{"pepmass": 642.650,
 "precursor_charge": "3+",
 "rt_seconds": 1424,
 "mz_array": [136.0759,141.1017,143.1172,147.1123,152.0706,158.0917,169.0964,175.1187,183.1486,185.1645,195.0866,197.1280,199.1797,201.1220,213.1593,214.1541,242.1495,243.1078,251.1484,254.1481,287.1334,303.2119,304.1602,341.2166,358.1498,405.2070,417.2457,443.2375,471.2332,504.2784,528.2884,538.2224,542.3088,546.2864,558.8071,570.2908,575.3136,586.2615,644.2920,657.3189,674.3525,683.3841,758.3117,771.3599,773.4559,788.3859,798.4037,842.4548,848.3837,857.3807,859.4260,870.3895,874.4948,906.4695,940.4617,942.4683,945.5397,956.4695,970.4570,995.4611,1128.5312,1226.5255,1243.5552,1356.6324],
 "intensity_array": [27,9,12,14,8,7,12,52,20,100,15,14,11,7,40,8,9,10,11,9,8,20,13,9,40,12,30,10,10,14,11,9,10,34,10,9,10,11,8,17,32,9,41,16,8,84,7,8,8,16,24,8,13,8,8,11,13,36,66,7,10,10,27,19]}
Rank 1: IVYGHLDD(cam)PANQEIER [highly likely, 85%]
PTMs: carbamidomethylation on D8
Molecular formula: C83H128N24O29
Theoretical neutral mass: 1924.9279 Da
Bonds covered: 12 of 15
Protein: Aconitate hydratase, mitochondrial (Aco2, Q99KI0)
Location: 69-84
Protein's organism: Mus musculus
Measured neutral mass: 1924.928 Da
Stretches of unproven order: I1-V2, Y3-H5
Labelled peaks: y1 +R 175.1187 | y2 +E 304.1602 | y3 +I 417.2457 | y4 +E 546.2864 | y5 +Q 674.3525 | y6 +N 788.3859 | y7 +A 859.4260 | y8 +P 956.4695 | y9 +D(cam) 1128.5312 | y10 +D 1243.5552 | y11 +L 1356.6324 | y14 2+ +YGH 857.3807 | b2 +IV 213.1593 | b6 683.3841 | b7 +D 798.4037 | b8 +D(cam) 970.4570 | y1-NH3 158.0917 | y2-NH3 287.1334 | y5-NH3 657.3189 | y6-NH3 771.3599 | y10-NH3 1226.5255 | y14-H2O 2+ 848.3837 | a2 185.1645 | a8 942.4683 | PA-CO internal 141.1017 | PA internal 169.0964 | GH internal 195.0866 | NQ internal 243.1078 | HL internal 251.1484 | YGH internal 358.1498 | YGHL internal 471.2332 | HLDD(cam) internal 538.2224 | Y immonium 136.0759

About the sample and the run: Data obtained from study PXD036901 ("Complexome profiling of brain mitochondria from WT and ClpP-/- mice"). Derived from Mus musculus. The sample: run type: fraction series; material: brain mitochondria; genotype: Clpp knockout; extract: digitonin-solubilised mitochondrial complexes. Peptides were produced with trypsin as the protease. MS instrument: Q Exactive | fragmentation: HCD.